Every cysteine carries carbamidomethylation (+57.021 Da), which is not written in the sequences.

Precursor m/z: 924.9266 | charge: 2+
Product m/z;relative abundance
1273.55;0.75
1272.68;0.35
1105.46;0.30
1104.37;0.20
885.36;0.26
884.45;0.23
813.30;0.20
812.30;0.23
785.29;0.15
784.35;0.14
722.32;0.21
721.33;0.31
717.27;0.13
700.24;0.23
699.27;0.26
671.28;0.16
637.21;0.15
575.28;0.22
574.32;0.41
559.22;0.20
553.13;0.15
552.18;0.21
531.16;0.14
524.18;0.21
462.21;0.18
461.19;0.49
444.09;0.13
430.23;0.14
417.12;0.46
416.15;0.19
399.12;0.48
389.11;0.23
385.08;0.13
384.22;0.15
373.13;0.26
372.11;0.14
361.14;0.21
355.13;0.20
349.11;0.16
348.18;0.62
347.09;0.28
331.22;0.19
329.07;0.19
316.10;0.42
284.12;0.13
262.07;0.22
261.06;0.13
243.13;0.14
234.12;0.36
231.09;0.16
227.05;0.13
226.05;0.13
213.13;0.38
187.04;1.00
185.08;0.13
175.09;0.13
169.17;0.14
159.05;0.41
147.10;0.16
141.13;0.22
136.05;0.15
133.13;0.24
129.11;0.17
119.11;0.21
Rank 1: GEETCPAGYYFLLNSK
Confidence in the match: 0.99
Error: -0.7 ppm | Cleavages seen: 12 of 15 | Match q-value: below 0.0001 | From protein: Uncharacterized protein (SPN3US_0183, G5DES6) | Position in protein: 65-80 | Precursor neutral mass: 1847.839 Da | Order not shown by the fragments: G1-E2, P6-G8
Identified fragments:
mz,ion
129.11,y1-H2O
136.05,imm(Y)
147.10,y1
159.05,a2
187.04,b2
234.12,y2
316.10,b3
331.22,y3-NH3
348.18,y3
389.11,a4
399.12,b4-H2O
417.12,b4
461.19,y4
462.21,y4+i
524.18,y8(2+)
559.22,b5-H2O
574.32,y5
717.27,a7
721.33,y6
784.35,b8-H2O
884.45,y7
1272.68,y11

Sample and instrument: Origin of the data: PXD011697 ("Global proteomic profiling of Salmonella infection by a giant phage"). organism=Salmonella phage SPN3US. Recorded for this sample: material: cells; medium: M9CA medium with glucose. Digestion enzyme: trypsin. Instrument used: Orbitrap Fusion Lumos. Fragment m/z values are accurate only to about 0.5.